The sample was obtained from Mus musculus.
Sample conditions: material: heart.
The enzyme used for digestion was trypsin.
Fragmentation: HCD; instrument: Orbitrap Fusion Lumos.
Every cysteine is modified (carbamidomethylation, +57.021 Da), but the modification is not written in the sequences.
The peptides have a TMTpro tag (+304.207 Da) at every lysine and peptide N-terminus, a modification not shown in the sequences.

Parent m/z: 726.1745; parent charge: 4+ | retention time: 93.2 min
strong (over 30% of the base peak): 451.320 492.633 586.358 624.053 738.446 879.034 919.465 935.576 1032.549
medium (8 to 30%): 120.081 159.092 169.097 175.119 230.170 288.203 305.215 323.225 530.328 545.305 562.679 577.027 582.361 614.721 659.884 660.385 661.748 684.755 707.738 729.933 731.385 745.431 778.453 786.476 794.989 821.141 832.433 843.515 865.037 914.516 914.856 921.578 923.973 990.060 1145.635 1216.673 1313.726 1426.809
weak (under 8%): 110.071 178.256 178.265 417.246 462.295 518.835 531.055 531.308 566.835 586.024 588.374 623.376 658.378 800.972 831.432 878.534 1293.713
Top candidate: KGELRPADLPAIISTWQELR [very strong]
Modified residues: only the fixed ones | Bond coverage: 14 of 19 | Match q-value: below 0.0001 | Source protein: Serine--tRNA ligase, mitochondrial (Sars2, Q9JJL8) | Neutral mass: 2900.669 Da | Residues the ladder does not order: K1-E3, R5-D8
Explained peaks: 159.09 (immonium W), 169.10 (internal-PA), 175.12 (y1), 288.20 (y2), 305.22 (tag ion), 417.25 (y3), 462.30 (b3(2+)), 492.63 (b8(3+)), 518.84 (b4(2+)), 530.33 (b9(3+)), 545.31 (y4), 562.68 (b10(3+)), 586.36 (b11(3+)), 588.37 (b5-17(2+)), 624.05 (b12(3+)), 661.75 (b13(3+)), 729.93 (b8-17(2+)), 731.39 (y5), 738.45 (b8(2+)), 794.99 (b9(2+)), 832.43 (y6), 843.52 (b10(2+)), 879.03 (b11(2+)), 919.47 (y7), 935.58 (b12(2+)), 990.06 (y17(2+)), 1032.55 (y8), 1145.64 (y9), 1216.67 (y10), 1313.73 (y11), 1426.81 (y12)